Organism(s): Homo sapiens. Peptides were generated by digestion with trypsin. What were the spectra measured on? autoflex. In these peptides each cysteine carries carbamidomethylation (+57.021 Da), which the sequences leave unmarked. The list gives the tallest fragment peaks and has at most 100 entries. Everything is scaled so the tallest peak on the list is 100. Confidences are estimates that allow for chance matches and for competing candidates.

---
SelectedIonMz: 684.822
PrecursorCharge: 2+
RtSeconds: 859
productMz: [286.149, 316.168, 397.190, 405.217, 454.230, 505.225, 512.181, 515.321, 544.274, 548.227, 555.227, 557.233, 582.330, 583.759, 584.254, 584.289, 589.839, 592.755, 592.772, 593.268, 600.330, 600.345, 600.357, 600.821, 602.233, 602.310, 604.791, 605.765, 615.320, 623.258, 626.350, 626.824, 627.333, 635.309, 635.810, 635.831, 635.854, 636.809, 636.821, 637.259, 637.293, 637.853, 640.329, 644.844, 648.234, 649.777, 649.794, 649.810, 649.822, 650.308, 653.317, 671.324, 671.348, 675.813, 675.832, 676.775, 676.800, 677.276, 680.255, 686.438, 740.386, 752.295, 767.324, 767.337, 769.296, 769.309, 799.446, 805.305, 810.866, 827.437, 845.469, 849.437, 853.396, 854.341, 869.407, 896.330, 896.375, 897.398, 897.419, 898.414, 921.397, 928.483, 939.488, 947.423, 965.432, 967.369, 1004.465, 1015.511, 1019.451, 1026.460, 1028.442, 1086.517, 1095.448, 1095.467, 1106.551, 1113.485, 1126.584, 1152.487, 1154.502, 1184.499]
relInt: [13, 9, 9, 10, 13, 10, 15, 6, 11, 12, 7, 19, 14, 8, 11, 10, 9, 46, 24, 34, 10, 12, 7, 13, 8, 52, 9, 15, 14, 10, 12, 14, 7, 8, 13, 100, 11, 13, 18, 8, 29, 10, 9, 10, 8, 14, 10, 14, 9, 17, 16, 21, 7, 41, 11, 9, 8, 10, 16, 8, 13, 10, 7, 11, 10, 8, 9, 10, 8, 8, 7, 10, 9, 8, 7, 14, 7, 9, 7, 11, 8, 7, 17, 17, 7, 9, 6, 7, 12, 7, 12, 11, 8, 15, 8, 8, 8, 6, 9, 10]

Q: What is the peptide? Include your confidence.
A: {"ALASEKS[+79.9663]PTADAK": "99%"}

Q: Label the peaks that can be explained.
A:
454.230,b5-H2O
505.225,y9-NH3++
582.330,b6-H2O
583.759,y11-H2O++
584.254,y11-NH3++
592.772,y11++
593.268,y11++ iso1
600.330,b6
602.310,y6
635.831,parent-H3PO4++
671.324,y7-H3PO4
675.813,parent-H2O++
752.295,y7-NH3
767.337,b7
769.309,y7
799.446,y8-H3PO4
897.398,y8
928.483,y9-H3PO4
947.423,b9-H2O
965.432,b9
1015.511,y10-H3PO4
1019.451,b10-NH3
1026.460,y9
1095.467,y10-H2O
1113.485,y10
1184.499,y11

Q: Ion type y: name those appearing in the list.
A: y6, y7, y8, y9, y10 and y11.